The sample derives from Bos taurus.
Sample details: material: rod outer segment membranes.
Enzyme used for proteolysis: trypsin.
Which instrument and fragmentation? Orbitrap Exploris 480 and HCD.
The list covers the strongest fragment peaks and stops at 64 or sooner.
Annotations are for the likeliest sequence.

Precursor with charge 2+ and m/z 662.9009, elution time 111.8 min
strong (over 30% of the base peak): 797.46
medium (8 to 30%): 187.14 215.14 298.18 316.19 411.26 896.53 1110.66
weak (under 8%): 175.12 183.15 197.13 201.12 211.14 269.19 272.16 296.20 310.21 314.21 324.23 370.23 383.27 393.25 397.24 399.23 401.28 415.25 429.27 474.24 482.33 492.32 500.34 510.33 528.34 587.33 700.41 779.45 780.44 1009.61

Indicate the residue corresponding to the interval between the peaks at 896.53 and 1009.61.
Here the gap is 113.08, a match for leucine or isoleucine (L/I) with its residue mass of 113.08.

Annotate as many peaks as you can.
175.12 is y1, 183.15 is int. PL-CO, 187.14 is a2, 197.13 is b2-H2O, 211.14 is int. PL, 215.14 is b2, 296.20 is int. TLV-H2O, 298.18 is b3-H2O, 310.21 is int. LVP, 314.21 is int. TLV, 316.19 is b3, 324.23 is int. PLL, 399.23 is y7(2+), 401.28 is a4, 411.26 is b4-H2O, 429.27 is b4, 474.24 is y4, 500.34 is a5, 510.33 is b5-H2O, 528.34 is b5, 587.33 is y5, 700.41 is y6, 780.44 is y7-NH3, 797.46 is y7, 896.53 is y8, 1009.61 is y9, 1110.66 is y10

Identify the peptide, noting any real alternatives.
TLTLVPLLANNR
Posterior probability: 0.99

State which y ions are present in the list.
y1, y4, y5, y6, y7, y8, y9 and y10.

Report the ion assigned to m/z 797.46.
mz=797.46; ion=y7; description=the last 7 residues (PLLANNR), charge 1+

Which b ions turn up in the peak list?
b2, b3, b4 and b5.